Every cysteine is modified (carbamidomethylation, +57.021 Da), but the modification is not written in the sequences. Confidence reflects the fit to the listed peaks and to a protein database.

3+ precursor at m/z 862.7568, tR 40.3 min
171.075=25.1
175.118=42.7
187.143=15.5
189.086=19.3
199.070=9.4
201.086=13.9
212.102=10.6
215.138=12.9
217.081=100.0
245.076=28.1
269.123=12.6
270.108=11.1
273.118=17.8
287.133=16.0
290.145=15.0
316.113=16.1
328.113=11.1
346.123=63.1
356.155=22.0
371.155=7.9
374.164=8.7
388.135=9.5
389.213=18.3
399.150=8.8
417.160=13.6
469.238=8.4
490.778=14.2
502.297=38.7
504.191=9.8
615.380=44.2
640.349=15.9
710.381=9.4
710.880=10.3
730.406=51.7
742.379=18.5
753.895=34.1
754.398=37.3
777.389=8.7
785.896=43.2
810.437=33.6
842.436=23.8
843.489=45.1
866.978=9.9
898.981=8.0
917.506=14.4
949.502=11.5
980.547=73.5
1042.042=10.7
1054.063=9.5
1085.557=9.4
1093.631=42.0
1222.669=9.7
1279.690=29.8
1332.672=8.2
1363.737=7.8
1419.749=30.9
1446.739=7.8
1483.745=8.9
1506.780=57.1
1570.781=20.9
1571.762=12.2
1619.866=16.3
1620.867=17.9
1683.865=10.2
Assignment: TDEASGQTIISGM(ox)GELHLDILVDR
Certainty: near certain
Chemical formula: C108H180N30O41S
Monoisotopic mass: 2585.2643 Da
Precursor error: -6.1 ppm
Explained intensity: 90%
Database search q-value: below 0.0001
Source protein: Elongation factor G (fusA, A5FMY3)
Taxon: Flavobacterium johnsoniae
Observed mass: 2585.249 Da
Stretches of unproven order: T1-D2, G6-Q7, G12-M13
Interpreted peaks: 175.12 y1, 187.14 int(TI-CO), 189.09 a2, 199.07 b2-H2O, 201.09 int(EA), 215.14 int(TI), 217.08 b2, 245.08 int(DE), 269.12 int(GQT-H2O), 273.12 y2-NH3, 287.13 int(GQT), 290.15 y2, 316.11 int(DEA), 328.11 b3-H2O, 346.12 b3, 374.16 int(SGQT), 389.21 y3, 399.15 b4-H2O, 417.16 b4, 490.78 y8^2, 502.30 y4, 504.19 b5, 615.38 y5, 640.35 y11^2, 710.38 y13-CH4SO^2, 710.88 y13-CH4SO^2 13C, 730.41 y6, 742.38 y13^2, 753.90 y14-CH4SO^2, 754.40 y14-CH4SO^2 13C, 777.39 y14-NH3^2, 785.90 y14^2, 810.44 y15-CH4SO^2, 842.44 y15^2, 843.49 y7, 866.98 y16-CH4SO^2, 898.98 y16^2, 917.51 y17-CH4SO^2, 949.50 y17^2, 980.55 y8, 1042.04 y19^2, 1085.56 y20^2, 1093.63 y9, 1222.67 y10, 1279.69 y11, 1419.75 y13-CH4SO, 1483.75 y13, 1506.78 y14-CH4SO, 1570.78 y14, 1619.87 y15-CH4SO, 1620.87 y15-CH4SO 13C, 1683.87 y15

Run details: This sample is of Flavobacterium johnsoniae UW101 origin. Experimental condition: strain: UW101; material: soluble fraction; extract: SDS-PAGE gel bands, trypsin digest. The digestion used trypsin. Instrument for these spectra: Orbitrap Fusion Lumos.